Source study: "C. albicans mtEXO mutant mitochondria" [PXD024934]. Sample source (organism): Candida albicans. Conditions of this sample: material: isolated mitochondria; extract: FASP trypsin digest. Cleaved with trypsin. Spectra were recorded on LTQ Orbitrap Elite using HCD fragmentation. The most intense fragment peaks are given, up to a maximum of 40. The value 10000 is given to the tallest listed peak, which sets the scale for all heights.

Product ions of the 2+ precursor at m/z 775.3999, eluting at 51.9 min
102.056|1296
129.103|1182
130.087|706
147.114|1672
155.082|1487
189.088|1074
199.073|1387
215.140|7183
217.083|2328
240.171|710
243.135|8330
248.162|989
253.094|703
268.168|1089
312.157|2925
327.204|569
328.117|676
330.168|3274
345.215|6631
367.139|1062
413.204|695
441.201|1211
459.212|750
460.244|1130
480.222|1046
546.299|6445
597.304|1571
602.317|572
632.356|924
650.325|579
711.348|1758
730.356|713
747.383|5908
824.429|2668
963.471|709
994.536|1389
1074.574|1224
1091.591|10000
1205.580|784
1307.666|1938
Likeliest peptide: LESEPGILNHDPTK - high
Theoretical neutral mass: 1548.7784 Da | Error: +4.4 ppm | Explained intensity: 86% | Cleavages seen: 11 of 13 | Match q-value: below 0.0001 | From protein: Glycine cleavage system H protein (GCV3, Q5AKX1) | Residues: 126-139 | Measured neutral mass: 1548.785 Da | Order not fixed by the main ion series: L1-E2, G6-I7
Peak identities: [(1091.591, "y10"), (243.135, "b2"), (215.140, "a2"), (345.215, "y3"), (546.299, "y10 2+"), (330.168, "b3"), (312.157, "b3-H2O"), (824.429, "y7"), (217.083, "int. ES"), (1307.666, "y12"), (711.348, "y6"), (147.114, "y1"), (597.304, "y5"), (155.082, "int. PG"), (994.536, "y9"), (199.073, "int. ES-H2O"), (102.056, "imm. E"), (441.201, "b4-H2O"), (129.103, "y1-H2O"), (460.244, "y4"), (268.168, "int. PGI"), (189.088, "int. ES-CO"), (367.139, "int. NHD"), (480.222, "int. LNHD"), (248.162, "y2"), (632.356, "int. PGILNH"), (1205.580, "b11"), (459.212, "b4"), (130.087, "y1-NH3"), (253.094, "int. HD"), (327.204, "y3-H2O")]